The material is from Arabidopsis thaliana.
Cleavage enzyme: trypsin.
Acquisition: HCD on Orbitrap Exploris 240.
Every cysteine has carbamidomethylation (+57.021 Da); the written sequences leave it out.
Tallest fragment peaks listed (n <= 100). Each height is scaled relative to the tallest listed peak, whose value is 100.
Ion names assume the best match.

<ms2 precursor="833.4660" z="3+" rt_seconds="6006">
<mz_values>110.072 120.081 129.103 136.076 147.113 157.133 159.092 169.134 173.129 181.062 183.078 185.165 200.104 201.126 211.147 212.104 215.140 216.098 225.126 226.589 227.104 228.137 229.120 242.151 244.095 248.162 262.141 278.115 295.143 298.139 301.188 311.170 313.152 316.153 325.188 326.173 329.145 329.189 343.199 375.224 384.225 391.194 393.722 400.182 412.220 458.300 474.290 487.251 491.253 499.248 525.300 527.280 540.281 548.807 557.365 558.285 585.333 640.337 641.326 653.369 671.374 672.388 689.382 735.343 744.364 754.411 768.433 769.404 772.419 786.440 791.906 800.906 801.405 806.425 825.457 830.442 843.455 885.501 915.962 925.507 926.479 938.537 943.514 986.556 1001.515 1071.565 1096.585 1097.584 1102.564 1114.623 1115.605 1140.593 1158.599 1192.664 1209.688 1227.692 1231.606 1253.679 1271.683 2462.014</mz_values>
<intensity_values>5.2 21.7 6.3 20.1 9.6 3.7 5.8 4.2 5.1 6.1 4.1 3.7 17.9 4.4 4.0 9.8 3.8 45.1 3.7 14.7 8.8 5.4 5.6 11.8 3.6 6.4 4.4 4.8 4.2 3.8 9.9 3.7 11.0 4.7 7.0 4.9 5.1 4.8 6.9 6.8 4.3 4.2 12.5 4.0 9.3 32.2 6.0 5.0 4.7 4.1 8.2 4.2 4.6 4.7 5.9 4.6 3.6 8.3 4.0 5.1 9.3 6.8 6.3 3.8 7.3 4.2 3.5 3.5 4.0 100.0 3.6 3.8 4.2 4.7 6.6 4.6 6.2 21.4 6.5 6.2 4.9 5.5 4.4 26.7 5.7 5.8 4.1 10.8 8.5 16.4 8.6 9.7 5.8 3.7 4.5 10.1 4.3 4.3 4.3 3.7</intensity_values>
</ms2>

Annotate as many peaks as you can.
147.11 = y1 | 262.14 = y2 | 375.22 = y3 | 474.29 = y4 | 689.38 = y6 | 786.44 = y7 | 393.72 = y7++ | 885.50 = y8 | 986.56 = y9 | 1114.62 = y10 | 1227.69 = y11 | 216.10 = b2 | 487.25 = b5 | 558.29 = b6 | 671.37 = b7 | 772.42 = b8 | 843.46 = b9 | 1071.57 = b11 | 1158.60 = b12 | 1271.68 = b13 | 129.10 = y1-H2O | 585.33 = y5-NH3 | 768.43 = y7-H2O | 769.40 = y7-NH3 | 1096.59 = y10-H2O | 1097.58 = y10-NH3 | 548.81 = y10-H2O++ | 1209.69 = y11-H2O | 311.17 = b3-H2O | 540.28 = b6-H2O | 653.37 = b7-H2O | 754.41 = b8-H2O | 825.46 = b9-H2O | 938.54 = b10-H2O | 1140.59 = b12-H2O | 1253.68 = b13-H2O | 301.19 = a3 | 215.14 = LT internal | 229.12 = LD internal | 242.15 = QL internal | 313.15 = PSQ internal | 325.19 = LQT-H2O internal | 343.20 = LQT internal | 412.22 = VPSQ internal | 525.30 = PSQVL internal

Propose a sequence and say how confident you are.
SQLGTALTALDSLLQTVPSQVLDK
Confidence: secure, 99%

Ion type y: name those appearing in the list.
y1, y2, y3, y4, y6, y7, y8, y9, y10 and y11.

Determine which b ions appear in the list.
b2, b5, b6, b7, b8, b9, b11, b12 and b13.

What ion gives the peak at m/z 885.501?
m/z 885.501 is due to y8, that is, the last 8 residues (VPSQVLDK), charge 1+.

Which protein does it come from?
DUF7880 domain-containing protein (At2g26340, F4IUI9), residues 194 to 217 (other genes whose proteins hold it: 1).